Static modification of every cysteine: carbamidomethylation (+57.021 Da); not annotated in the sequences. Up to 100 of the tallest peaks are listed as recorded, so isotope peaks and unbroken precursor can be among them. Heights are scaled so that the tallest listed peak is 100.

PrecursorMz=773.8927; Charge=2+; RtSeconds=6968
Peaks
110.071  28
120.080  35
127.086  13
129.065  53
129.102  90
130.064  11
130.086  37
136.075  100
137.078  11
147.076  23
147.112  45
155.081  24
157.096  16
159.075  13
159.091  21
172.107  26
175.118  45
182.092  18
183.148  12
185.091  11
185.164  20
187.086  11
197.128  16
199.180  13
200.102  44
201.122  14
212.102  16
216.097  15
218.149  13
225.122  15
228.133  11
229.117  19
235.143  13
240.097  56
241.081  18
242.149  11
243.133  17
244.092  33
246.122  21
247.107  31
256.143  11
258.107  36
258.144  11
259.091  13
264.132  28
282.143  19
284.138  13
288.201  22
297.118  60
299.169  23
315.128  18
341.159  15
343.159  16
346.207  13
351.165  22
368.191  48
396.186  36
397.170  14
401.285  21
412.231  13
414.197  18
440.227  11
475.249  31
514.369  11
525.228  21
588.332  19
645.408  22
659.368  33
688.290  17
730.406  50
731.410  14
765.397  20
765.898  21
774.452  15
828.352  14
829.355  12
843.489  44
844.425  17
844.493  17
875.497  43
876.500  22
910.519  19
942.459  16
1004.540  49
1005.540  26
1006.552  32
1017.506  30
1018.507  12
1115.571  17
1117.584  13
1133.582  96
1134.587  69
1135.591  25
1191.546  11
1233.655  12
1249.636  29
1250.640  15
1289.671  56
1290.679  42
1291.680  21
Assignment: EQGVEETEMLLLR - 99%
Chemical formula: C65H111N17O24S
Mass error: -0.0 ppm
Bonds covered: 10 of 12
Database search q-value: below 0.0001
From protein: Talin 1 (TLN1, A0A671YKR0)
Species: Sparus aurata
Order not fixed by the main ion series: E1-Q2, T7-E8
Assigned peaks:
mz,ion
175.118,y1+
288.201,y2+
401.285,y3+
514.369,y4+
645.408,y5+
875.497,y7+
1004.540,y8+
1133.582,y9+
1289.671,y11+
258.107,b2+
315.128,b3+
414.197,b4+
1115.571,y9-H2O+
240.097,b2-H2O+
241.081,b2-NH3+
297.118,b3-H2O+
396.186,b4-H2O+
397.170,b4-NH3+
525.228,b5-H2O+
876.500,y7+ iso1
1005.540,y8+ iso1
1006.552,y8+ iso2
1134.587,y9+ iso1
1135.591,y9+ iso2
1290.679,y11+ iso1
1291.680,y11+ iso2

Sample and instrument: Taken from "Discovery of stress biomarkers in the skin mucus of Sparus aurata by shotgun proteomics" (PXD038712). Species of origin: Sparus aurata. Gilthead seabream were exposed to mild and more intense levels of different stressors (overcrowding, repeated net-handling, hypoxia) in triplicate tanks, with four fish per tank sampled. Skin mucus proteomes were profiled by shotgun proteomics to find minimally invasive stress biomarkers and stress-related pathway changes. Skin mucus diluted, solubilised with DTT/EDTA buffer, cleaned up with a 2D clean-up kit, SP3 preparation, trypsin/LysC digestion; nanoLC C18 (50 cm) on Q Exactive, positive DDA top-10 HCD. Sample conditions: material: skin mucus; treatment: hypoxia. Proteins were digested with trypsin. The instrument used was Q Exactive.